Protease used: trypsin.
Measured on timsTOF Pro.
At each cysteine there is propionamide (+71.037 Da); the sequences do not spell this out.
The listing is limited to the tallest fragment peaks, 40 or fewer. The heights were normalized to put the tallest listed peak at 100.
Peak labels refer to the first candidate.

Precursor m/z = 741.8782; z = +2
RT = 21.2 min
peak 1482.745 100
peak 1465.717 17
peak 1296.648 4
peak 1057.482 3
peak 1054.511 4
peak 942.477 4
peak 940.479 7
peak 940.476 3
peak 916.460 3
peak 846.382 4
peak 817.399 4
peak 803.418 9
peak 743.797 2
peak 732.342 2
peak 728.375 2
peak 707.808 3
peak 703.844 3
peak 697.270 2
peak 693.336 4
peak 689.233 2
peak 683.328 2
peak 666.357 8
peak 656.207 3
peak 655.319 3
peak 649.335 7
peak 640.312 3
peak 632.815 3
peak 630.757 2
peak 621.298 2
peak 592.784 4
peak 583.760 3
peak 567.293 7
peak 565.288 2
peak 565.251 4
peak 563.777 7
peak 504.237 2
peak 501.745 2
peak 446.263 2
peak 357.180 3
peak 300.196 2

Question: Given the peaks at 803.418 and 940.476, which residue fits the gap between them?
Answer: The distance between the peaks is 137.058, which fits the residue mass of histidine (H), 137.059.

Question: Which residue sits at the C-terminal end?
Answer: It is arginine (R).

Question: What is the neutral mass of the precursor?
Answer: It is 1481.742 Da, since (m/z − 1.00728) × 2 gives that value.

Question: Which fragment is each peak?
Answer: 567.293 -> y5 | 666.357 -> y6 | 803.418 -> y7 | 940.476 -> y8 | 1054.511 -> y9 | 1296.648 -> y11 | 300.196 -> b3 | 817.399 -> b7 | 916.460 -> b8 | 649.335 -> y6-NH3 | 640.312 -> y11-NH3^2 | 1482.745 -> prec | 357.180 -> int(LEN)

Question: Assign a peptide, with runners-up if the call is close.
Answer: SVLENHHVSAAYR 0.99

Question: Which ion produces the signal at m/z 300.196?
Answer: The peak at m/z 300.196 belongs to b3, i.e. the first 3 residues (SVL), charge 1+.

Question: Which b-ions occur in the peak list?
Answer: b3, b7 and b8.

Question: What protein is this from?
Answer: Dual specificity calcium/calmodulin-dependent 3',5'-cyclic nucleotide phosphodiesterase 1A (PDE1A, P54750), residues 286 to 298.